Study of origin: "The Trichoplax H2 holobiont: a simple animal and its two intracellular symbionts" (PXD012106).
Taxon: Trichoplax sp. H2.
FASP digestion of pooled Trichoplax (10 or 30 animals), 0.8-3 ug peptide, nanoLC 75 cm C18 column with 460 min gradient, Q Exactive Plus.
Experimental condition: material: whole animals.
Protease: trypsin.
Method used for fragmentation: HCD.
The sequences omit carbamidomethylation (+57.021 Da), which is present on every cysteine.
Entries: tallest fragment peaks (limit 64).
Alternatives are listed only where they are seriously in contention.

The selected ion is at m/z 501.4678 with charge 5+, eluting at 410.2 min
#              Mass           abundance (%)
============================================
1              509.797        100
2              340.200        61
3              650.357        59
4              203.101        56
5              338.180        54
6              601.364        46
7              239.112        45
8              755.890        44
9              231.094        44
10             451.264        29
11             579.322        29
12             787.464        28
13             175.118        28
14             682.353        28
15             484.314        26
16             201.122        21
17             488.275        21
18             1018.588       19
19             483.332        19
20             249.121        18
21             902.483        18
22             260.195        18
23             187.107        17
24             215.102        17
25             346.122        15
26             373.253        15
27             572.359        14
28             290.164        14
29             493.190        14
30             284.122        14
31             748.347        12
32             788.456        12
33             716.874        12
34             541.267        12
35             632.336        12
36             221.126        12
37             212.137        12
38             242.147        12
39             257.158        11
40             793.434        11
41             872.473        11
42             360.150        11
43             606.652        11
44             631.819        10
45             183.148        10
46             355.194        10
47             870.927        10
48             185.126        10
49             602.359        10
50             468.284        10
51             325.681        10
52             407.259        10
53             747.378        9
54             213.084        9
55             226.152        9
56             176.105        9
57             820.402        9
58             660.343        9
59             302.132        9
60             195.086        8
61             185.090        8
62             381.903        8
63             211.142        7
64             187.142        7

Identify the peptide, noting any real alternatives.
1) THVIQALTEFTEDPKEKEFLK (99%)

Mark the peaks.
[(260.195, "y2"), (407.259, "y3"), (793.434, "y6"), (1018.588, "y8"), (509.797, "y8++"), (340.200, "y8+++"), (682.353, "y11++"), (755.890, "y12++"), (820.402, "y13++"), (870.927, "y14++"), (239.112, "b2"), (338.180, "b3"), (451.264, "b4"), (579.322, "b5"), (290.164, "b5++"), (650.357, "b6"), (325.681, "b6++"), (747.378, "y12-NH3++"), (185.090, "int DP-CO"), (185.126, "int AL"), (203.101, "int TE-CO"), (213.084, "int DP"), (221.126, "int FT-CO"), (226.152, "int PK"), (231.094, "int TE"), (242.147, "int IQ"), (249.121, "int FT"), (346.122, "int TED"), (355.194, "int PKE"), (493.190, "int FTED")]

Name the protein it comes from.
NADPH--cytochrome P450 reductase (TRIADDRAFT_63169, B3RJK4, Trichoplax adhaerens), residues 375 to 395.

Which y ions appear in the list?
y2, y3, y6, y8, y11, y12, y13 and y14.

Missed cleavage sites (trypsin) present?
2 missed: after K15 and K17.